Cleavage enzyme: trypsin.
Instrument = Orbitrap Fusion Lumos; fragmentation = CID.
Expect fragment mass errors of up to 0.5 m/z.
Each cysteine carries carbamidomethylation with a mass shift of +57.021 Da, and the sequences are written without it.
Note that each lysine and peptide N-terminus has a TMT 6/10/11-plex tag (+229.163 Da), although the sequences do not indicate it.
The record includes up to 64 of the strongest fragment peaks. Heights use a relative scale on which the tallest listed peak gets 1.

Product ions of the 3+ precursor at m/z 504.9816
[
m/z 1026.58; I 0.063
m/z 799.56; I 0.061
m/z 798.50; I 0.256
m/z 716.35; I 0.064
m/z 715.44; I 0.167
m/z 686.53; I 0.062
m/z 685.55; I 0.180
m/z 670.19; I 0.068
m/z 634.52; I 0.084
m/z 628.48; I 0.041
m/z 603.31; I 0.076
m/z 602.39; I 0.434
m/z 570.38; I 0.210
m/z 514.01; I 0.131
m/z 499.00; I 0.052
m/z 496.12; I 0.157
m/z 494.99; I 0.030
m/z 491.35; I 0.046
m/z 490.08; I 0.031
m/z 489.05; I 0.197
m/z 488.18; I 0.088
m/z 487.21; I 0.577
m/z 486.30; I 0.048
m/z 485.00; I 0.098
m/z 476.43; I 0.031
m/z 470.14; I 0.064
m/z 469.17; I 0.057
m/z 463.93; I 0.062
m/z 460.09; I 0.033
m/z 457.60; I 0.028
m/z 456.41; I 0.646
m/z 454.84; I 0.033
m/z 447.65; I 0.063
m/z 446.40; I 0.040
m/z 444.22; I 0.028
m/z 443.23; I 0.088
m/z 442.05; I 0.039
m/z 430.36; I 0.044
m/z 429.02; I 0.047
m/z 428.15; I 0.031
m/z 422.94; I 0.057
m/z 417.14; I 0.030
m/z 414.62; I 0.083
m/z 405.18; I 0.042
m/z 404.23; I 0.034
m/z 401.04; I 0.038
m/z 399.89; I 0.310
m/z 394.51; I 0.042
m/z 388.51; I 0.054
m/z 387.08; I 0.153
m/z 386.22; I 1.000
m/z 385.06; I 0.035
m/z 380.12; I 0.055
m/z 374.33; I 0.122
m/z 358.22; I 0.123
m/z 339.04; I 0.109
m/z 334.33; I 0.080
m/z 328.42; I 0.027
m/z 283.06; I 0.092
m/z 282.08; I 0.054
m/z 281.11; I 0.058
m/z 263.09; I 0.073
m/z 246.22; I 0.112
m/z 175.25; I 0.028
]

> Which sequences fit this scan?
ALLTGLLDLQAR
Reliability: almost certain, 99%

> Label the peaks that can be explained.
y1 at 175.25; y2 at 246.22; y6²⁺ at 358.22; y3 at 374.33; a2 at 386.22; b6²⁺ at 399.89; y7²⁺ or b2 at 414.62; y8²⁺ at 443.23; b7²⁺ at 456.41; y9-H2O²⁺ at 485.00; y4 at 487.21; y4 iso1 at 488.18; b8²⁺ at 514.01; b9²⁺ at 570.38; y5 at 602.39; y5 iso1 at 603.31; b4 at 628.48; b10²⁺ at 634.52; b5 at 685.55; b5 iso1 at 686.53; y6 at 715.44; y6 iso1 at 716.35; b6 at 798.50; b6 iso1 at 799.56; b8 at 1026.58

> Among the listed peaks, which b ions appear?
b4, b5, b6, b7, b8, b9 and b10.